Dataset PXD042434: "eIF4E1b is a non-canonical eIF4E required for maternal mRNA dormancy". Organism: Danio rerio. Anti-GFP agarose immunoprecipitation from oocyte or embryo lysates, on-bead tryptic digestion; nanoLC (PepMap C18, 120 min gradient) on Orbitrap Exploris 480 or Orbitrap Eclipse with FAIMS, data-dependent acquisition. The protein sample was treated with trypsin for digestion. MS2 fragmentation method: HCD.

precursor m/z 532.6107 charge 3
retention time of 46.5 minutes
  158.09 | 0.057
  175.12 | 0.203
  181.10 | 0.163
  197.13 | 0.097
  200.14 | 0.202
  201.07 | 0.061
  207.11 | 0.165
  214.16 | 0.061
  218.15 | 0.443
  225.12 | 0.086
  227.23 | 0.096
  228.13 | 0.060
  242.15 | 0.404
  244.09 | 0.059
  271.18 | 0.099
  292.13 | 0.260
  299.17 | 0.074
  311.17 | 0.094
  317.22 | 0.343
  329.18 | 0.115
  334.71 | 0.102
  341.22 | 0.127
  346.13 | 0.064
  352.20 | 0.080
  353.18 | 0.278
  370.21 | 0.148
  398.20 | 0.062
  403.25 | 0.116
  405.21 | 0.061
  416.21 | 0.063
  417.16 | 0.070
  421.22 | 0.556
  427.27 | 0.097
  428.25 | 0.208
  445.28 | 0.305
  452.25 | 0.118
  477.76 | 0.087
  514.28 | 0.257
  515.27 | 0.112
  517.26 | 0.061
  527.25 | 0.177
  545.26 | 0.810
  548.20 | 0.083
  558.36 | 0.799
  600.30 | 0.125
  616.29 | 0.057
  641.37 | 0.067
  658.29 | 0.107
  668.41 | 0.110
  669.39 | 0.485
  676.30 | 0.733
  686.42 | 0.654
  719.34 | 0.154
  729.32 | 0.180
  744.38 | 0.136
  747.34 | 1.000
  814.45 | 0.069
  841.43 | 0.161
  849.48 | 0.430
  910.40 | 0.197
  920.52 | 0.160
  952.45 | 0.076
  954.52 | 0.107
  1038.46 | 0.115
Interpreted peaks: 218.15: y2 +AK | 317.22: y3 +V | 445.28: y4 +Q | 558.36: y5 +L | 686.42: y6 +Q | 849.48: y7 +Y | 920.52: y8 +A | 200.14: b2 +KA | 329.18: b3 +E | 416.21: b4 +S | 545.26: b5 +E | 676.30: b6 +M | 747.34: b7 +A | 910.40: b8 +Y | 1038.46: b9 +Q | 427.27: y4-H2O | 428.25: y4-NH3 | 669.39: y6-NH3 | 452.25: y8-NH3++ | 311.17: b3-H2O | 398.20: b4-H2O | 527.25: b5-H2O | 658.29: b6-H2O | 729.32: b7-H2O | 517.26: a5 | 719.34: a7 | 214.16: QL-CO internal | 228.13: QV internal | 242.15: QL internal | 292.13: YQ internal | 299.17: QVA internal | 341.22: LQV internal | 346.13: ESE internal | 370.21: QLQ internal | 405.21: YQL internal | 417.16: AESE internal
Peptide matches:
1) KAESEMAYQLQVAK [99%]
Precursor error: +4.9 ppm
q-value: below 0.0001
Observed mass: 1594.810 Da